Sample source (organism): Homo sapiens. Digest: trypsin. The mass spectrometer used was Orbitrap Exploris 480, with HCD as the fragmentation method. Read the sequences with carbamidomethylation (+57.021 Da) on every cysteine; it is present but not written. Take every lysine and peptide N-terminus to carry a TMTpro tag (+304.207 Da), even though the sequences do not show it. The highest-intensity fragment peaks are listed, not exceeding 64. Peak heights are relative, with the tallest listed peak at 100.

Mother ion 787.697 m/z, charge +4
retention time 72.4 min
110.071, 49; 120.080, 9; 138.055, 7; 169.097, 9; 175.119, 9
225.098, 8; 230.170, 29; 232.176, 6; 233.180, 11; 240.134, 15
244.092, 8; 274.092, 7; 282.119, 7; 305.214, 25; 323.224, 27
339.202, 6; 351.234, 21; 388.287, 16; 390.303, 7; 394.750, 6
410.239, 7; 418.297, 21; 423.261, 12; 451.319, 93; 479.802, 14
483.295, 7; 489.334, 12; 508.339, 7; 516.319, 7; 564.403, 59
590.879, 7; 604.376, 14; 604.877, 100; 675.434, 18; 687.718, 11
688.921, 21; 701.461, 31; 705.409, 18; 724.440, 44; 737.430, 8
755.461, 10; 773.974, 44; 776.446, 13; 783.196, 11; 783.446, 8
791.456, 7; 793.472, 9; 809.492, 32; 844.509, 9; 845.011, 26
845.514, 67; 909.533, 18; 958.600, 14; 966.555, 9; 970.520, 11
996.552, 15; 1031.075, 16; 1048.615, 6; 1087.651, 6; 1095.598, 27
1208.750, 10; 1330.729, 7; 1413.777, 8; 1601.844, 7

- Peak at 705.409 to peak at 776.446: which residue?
  The gap equals 71.037 and corresponds to alanine (A), which has a residue mass of 71.037.

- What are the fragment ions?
  604.877 b6++, 451.319 y1, 845.514 y5, 564.403 y2, 110.071 imm H, 724.440 b9++, 773.974 b10++, 809.492 b11++, 701.461 y3, 1095.598 b16++, 845.011 b12++, 305.214 tag ion, 351.234 y3++, 418.297 b1, 688.921 b8++, 909.533 b13++, 705.409 b4, 1031.075 b15++, 240.134 int. PAA, 958.600 y6, 479.802 y6++, 776.446 b5, 489.334 b2, 423.261 y5++, 970.520 y16++, 783.196 precursor-H2O++++, 1208.750 b6, 169.097 int. PA, 966.555 b14++, 244.092 int. EN, 225.098 int. SH, 783.446 precursor-NH3++++, 791.456 y17+++, 390.303 a1, 410.239 int. PAAVA, 1601.844 y12, 282.119 int. GSH, 1330.729 y9, 394.750 y4++, 339.202 int. PAAV

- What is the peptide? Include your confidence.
  - LASEAKPAAVAAENEEIGSHIK [99%]

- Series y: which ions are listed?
  y1, y2, y3, y4, y5, y6, y9, y12, y16 and y17.

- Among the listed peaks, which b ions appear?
  b1, b2, b4, b5, b6, b8, b9, b10, b11, b12, b13, b14, b15 and b16.